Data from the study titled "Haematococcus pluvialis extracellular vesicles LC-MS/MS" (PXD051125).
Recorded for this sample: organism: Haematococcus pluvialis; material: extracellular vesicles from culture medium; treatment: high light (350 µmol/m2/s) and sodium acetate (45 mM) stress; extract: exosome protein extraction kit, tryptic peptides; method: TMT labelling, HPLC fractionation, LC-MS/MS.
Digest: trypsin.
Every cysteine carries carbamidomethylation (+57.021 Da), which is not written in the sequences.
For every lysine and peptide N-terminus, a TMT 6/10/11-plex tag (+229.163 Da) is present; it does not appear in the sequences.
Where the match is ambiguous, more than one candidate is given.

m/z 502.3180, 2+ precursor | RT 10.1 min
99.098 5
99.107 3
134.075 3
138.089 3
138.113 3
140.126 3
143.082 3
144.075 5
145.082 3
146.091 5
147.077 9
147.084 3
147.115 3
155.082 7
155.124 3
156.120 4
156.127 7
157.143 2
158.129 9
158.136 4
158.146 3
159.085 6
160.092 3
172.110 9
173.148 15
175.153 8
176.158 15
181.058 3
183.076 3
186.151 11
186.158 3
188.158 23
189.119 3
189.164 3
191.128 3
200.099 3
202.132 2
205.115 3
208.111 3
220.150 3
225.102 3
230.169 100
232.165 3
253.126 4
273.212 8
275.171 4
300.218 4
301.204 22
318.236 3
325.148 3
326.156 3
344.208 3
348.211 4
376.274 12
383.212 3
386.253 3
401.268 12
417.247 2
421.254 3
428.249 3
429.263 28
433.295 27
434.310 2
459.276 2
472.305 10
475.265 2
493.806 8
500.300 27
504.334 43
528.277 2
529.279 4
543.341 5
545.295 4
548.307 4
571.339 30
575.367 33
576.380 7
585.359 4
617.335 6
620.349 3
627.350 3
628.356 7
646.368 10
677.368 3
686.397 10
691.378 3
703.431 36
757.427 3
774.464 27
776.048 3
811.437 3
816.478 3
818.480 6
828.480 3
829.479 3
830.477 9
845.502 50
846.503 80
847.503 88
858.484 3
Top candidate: AAGAAGK, probability 0.90
Molecular formula: C38[13C]8H80N10[15N]2O12
Calculated mass: 1002.6228 Da
Share of listed intensity explained: 41%
Bonds covered: 5 of 6
Cleavage: one end was not made by the enzyme
Residues the ladder does not order: A2-G3
Matched peaks:
| m/z | ion |
|---|---|
| 230.169 | tag ion |
| 504.334 | y3 |
| 703.431 | y6 |
| 575.367 | y4 |
| 571.339 | b5 |
| 429.263 | b3 |
| 433.295 | y2 |
| 500.300 | b4 |
| 301.204 | b1 |
| 401.268 | a3 |
| 376.274 | y1 |
| 686.397 | y6-NH3 |
| 472.305 | a4 |
| 493.806 | p-NH3++ |
| 273.212 | a1 |
| 628.356 | b6 |
| 543.341 | a5 |